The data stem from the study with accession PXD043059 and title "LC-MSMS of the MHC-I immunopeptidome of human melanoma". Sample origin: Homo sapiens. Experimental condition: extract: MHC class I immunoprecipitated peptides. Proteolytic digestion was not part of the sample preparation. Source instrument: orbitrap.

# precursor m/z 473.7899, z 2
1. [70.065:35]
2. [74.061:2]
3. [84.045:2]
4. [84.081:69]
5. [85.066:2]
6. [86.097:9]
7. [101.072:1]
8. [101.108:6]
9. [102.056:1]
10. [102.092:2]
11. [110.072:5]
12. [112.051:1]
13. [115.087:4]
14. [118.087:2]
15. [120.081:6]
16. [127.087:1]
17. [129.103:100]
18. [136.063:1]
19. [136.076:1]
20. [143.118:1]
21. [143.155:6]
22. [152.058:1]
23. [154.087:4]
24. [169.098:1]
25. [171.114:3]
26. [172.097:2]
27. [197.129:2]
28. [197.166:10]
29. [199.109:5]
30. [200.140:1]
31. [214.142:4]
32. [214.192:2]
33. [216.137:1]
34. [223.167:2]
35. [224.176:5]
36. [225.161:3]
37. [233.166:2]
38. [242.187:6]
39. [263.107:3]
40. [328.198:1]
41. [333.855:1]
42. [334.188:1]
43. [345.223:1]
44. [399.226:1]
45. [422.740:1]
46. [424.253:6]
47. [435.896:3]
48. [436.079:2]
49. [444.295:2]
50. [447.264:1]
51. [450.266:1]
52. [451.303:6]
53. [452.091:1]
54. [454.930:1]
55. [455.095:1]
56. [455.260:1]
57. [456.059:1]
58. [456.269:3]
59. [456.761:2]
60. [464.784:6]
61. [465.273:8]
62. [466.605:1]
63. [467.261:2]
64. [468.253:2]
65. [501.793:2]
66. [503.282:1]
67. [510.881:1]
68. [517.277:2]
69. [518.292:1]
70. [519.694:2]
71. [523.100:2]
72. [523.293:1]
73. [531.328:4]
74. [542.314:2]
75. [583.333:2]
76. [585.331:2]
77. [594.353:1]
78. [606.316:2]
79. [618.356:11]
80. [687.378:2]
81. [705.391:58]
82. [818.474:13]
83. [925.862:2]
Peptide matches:
#1 KLSSSVRAV, probability 99%
Mods: none
Calculated monoisotopic mass: 945.5607 Da
Error: +4.8 ppm
Cleavages seen: 7 of 8
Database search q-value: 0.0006
Protein: YTH domain-containing protein 1 (YTHDC1, Q96MU7)
Protein positions: 332-340
Neutral mass: 945.565 Da
Marked peaks: 84.08 immonium K-NH3 | 86.10 immonium L/I | 101.11 a1 | 118.09 y1 | 171.11 y2-H2O | 214.19 a2 | 224.18 b2-H2O | 225.16 b2-NH3 | 242.19 b2 | 328.20 y3-NH3 | 345.22 y3 | 399.23 b4-NH3 | 444.30 y4 | 464.78 parent-H2O++ | 465.27 parent-NH3++ | 503.28 b5 | 531.33 y5 | 585.33 b6-NH3 | 618.36 y6 | 687.38 y7-H2O | 705.39 y7 | 818.47 y8